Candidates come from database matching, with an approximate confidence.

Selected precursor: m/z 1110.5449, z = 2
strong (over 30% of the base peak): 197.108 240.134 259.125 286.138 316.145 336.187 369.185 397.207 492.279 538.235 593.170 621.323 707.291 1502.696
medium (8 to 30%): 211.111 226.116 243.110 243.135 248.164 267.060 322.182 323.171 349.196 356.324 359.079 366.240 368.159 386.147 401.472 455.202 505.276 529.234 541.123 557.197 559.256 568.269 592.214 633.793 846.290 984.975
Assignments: y2 +TK 248.16, b3 +[Gln->pyro-Glu]-QLP 322.18, b5 +LG 492.28, b6 +E 621.32
Sequence: [Gln->pyro-Glu]-QLPLGEVAQQQYDSMITSTK (60%)
Neutral mass: 2219.075 Da

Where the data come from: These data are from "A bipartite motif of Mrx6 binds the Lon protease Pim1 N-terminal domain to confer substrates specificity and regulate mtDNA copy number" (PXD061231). Organism(s): Saccharomyces cerevisiae. For digestion, trypsin was used. Instrument for these spectra: impact II. Note that fragments of known charge are reported as if singly charged.